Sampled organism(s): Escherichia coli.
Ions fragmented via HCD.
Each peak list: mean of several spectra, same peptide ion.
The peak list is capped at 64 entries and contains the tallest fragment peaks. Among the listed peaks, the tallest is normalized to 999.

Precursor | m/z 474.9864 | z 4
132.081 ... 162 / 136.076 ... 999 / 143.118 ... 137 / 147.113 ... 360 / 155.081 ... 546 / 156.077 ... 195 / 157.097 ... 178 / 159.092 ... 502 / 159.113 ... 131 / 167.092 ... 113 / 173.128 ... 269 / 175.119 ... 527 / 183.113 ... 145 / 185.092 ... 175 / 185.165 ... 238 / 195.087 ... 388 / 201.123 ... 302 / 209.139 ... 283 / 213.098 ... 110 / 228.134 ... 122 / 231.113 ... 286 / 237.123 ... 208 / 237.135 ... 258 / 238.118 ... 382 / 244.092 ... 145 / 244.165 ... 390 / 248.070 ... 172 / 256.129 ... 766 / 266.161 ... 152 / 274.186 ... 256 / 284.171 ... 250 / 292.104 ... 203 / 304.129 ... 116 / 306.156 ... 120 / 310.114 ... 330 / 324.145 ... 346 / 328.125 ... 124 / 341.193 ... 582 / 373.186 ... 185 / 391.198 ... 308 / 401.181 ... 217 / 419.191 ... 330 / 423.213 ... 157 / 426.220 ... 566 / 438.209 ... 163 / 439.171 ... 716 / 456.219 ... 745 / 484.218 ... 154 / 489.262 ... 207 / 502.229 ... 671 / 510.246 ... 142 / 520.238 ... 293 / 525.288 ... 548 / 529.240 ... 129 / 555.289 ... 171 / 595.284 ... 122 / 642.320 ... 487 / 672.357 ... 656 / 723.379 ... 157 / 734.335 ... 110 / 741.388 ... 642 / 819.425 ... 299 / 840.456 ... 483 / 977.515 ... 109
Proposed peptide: PGTYTVDWHVVSVDGHK (confidence 99%)
Molecular formula: C86H125N23O26 | Calculated mass: 1895.9166 Da | Backbone bonds with an ion: 14 of 16 | Protein's organism: Escherichia coli
Fragment ions:
136.076 → imm. Y
256.129 → b3
456.219 → y4
439.171 → DWH internal
502.229 → b5-H2O
741.388 → y7
341.193 → y3
155.081 → b2
159.092 → imm. W
642.320 → y6
840.456 → y8
195.087 → GH internal
238.118 → b3-H2O
147.113 → y1
324.145 → WH internal
419.191 → b4
310.114 → DGH internal
391.198 → a4
201.123 → TV internal
520.238 → b5
209.139 → HV-CO internal
173.128 → TV-CO internal
237.135 → HV internal
284.171 → y2
401.181 → b4-H2O
489.262 → y9 2+
555.289 → y5
438.209 → y4-H2O
423.213 → WHV internal
723.379 → y7-H2O
266.161 → y2-H2O
183.113 → TV-H2O internal
529.240 → b9 2+
228.134 → a3
167.092 → GH-CO internal
734.335 → b7
977.515 → y9